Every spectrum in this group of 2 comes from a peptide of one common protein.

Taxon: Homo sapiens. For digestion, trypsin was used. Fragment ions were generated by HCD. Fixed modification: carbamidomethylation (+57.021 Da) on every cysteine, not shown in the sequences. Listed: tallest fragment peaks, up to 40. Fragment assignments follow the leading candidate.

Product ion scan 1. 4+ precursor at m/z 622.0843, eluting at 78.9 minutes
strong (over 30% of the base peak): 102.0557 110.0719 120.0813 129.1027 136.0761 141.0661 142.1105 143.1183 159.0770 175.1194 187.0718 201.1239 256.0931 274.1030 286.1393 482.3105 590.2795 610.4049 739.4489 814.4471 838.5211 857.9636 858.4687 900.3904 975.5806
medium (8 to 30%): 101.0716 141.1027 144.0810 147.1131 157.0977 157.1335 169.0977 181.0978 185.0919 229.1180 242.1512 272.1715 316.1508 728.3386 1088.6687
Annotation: 101.0716: Q immonium, 102.0557: E immonium, 110.0719: H immonium, 141.1027: internal PA-28, 157.0977: internal SP-28, 159.0770: a2, 169.0977: internal PA, 175.1194: y1, 185.0919: internal SP, 187.0718: b2, 201.1239: internal EV-28, 229.1180: internal EV, 256.0931: internal ASD-18, 272.1715: y2, 274.1030: internal ASD, 286.1393: b3, 316.1508: internal SDL, 482.3105: y4, 610.4049: y5, 739.4489: y6, 814.4471: y14(2+), 838.5211: y7, 857.9636: y15(2+), 858.4687: y15(2+) 13C, 975.5806: y8, 1088.6687: y9
Peptide: GEVASDLVSPANQELHVEKPLPR (prob. 0.99)

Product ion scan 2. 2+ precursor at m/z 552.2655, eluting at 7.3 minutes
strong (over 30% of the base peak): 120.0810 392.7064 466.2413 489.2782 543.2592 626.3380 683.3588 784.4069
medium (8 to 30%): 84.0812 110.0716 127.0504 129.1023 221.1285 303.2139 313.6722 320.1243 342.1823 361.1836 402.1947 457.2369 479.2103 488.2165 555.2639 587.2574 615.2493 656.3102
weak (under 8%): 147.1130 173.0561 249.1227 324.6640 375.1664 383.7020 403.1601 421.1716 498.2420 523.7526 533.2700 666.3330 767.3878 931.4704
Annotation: 84.0812: K-17 immonium, 110.0716: H immonium, 120.0810: F immonium, 129.1023: y1-18, 147.1130: y1, 173.0561: b2, 221.1285: internal FT-28, 249.1227: internal FT, 303.2139: y2, 313.6722: y5(2+), 320.1243: b3, 342.1823: y6(2+), 383.7020: y7-18(2+), 392.7064: y7(2+), 403.1601: b4-18, 421.1716: b4, 457.2369: y8-18(2+), 466.2413: y8(2+), 479.2103: b9(2+), 489.2782: y4, 523.7526: y9(2+), 543.2592: precursor-18(2+), 587.2574: a6, 615.2493: b6, 626.3380: y5, 666.3330: y6-17, 683.3588: y6, 784.4069: y7, 931.4704: y8
Peptide: GDFTGHGERK (prob. 0.99)

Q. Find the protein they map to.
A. Transcription factor 20 (TCF20, Q9UGU0).